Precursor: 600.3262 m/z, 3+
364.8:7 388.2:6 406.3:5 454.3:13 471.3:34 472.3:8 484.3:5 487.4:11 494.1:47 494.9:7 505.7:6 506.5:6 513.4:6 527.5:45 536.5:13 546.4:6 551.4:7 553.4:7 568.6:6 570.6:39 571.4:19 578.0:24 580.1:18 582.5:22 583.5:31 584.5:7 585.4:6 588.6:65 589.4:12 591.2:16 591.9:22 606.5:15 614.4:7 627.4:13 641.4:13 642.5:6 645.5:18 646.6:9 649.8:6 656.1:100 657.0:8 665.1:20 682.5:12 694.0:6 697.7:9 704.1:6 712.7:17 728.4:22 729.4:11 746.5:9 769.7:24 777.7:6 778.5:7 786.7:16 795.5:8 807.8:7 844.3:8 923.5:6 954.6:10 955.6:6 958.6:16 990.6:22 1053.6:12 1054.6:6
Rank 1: SGVNIVASPEVTGTVNVR, 99%
Modifications: none
Explained intensity: 45%
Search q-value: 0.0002
Precursor neutral mass: 1797.957 Da
Marked peaks: y3 at 388.2; b5-NH3 at 454.3; b5 at 471.3; b5 isotope at 472.3; y4 at 487.4; b11++ at 527.5; y10++ at 536.5; b6-NH3 at 553.4; b12++ at 578.0; y11++ at 580.1; b13++ or y12-H2O++ at 606.5; y6-H2O at 627.4; b7 at 641.4; b7 isotope at 642.5; y6 at 645.5; y6 isotope at 646.6; y13-H2O++ at 656.1; y13++ at 665.1; b15-H2O++ at 697.7; b8 at 728.4; y7 at 746.5; y15++ at 778.5; b10 at 954.6; b10 isotope at 955.6; b11 at 1053.6

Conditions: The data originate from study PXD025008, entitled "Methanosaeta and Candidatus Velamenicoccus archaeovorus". Protein cleavage by trypsin. Acquisition details: instrument LTQ Orbitrap Velos, fragmentation CID. Expect fragment mass errors of up to 0.5 m/z.